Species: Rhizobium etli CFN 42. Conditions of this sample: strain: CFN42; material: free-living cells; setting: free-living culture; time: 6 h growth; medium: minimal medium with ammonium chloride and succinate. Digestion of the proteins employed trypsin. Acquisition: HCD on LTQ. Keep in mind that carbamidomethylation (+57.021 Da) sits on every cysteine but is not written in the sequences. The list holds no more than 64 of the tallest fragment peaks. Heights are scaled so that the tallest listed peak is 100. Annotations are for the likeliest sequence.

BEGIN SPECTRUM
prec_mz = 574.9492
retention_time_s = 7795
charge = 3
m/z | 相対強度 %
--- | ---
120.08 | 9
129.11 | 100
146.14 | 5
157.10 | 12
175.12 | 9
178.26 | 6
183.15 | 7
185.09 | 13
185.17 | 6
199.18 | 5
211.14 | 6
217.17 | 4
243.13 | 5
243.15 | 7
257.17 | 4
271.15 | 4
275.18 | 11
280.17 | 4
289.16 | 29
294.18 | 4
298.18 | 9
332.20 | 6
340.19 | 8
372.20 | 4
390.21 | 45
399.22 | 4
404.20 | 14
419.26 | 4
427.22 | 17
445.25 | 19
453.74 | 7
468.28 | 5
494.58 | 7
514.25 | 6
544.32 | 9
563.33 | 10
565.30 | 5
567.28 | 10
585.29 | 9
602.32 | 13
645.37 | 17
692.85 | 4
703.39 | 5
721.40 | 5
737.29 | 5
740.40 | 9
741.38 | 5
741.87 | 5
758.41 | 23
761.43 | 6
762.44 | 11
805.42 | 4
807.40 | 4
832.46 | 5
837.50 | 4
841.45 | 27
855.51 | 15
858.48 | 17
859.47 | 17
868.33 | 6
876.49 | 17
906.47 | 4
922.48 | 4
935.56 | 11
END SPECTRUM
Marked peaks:
| m/z | ion |
|---|---|
| 175.12 | y1+ |
| 445.25 | y5+ |
| 544.32 | y6+ |
| 645.37 | y7+ |
| 855.51 | y9+ |
| 737.29 | b6+ |
| 868.33 | b7+ |
| 837.50 | y9-H2O+ |
| 419.26 | y9-H2O++ |
| 120.08 | F immonium |
Potential peptides:
* TAEQCFMPLTVGGGVR (very likely)
Formula: C73H119N21O23S2; Calculated mass: 1721.8229 Da; Error: +1.7 ppm; Share of listed intensity explained: 14%; Backbone bonds with an ion: 6 of 15; Protein: Imidazole glycerol phosphate synthase subunit HisF (hisF, Q2KE61); Position in protein: 70-85